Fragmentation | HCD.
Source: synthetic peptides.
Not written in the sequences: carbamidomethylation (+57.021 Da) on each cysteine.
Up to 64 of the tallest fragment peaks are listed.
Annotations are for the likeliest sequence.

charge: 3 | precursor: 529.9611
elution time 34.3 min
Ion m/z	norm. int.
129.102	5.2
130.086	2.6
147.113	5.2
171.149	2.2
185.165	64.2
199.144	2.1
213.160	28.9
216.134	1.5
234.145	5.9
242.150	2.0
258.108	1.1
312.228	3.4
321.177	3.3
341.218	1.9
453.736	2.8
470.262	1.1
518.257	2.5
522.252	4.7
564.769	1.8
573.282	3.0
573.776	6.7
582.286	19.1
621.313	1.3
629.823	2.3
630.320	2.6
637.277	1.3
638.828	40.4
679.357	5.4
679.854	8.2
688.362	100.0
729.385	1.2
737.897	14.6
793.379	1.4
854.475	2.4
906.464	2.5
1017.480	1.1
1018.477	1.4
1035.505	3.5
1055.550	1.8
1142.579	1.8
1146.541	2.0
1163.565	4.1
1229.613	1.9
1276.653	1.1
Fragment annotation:
147.113: y_1 +K
234.145: y_2 +S
321.177: y_3 +S
522.252: y_5 +SN
637.277: y_6 +D
793.379: y_7 +R
906.464: y_8 +L
453.736: y_8++
1035.505: y_9 +E
518.257: y_9++
1163.565: y_10 +Q
582.286: y_10++
1276.653: y_11 +L
638.828: y_11++
688.362: y_12++ +V
737.897: y_13++ +V
213.160: b_2 +LV
312.228: b_3 +V
129.102: y_1-H2O
130.086: y_1-NH3
216.134: y_2-H2O
1018.477: y_9-NH3
1146.541: y_10-NH3
573.282: y_10-H2O++
573.776: y_10-NH3++
629.823: y_11-H2O++
630.320: y_11-NH3++
679.357: y_12-H2O++
679.854: y_12-NH3++
729.385: y_13-NH3++
185.165: a_2
171.149: int VV-CO
199.144: int VV
242.150: int LQ
258.108: int QE
341.218: int VLQ
470.262: int VLQE
Sequence: LVVLQELRDSNSSK - 0.99
Molecular formula: C67H118N20O24 | Precursor error: -0.8 ppm | Explained intensity: 97% | Bond coverage: 12 of 13 | Neutral mass: 1586.861 Da | Stretches of unproven order: S10-N11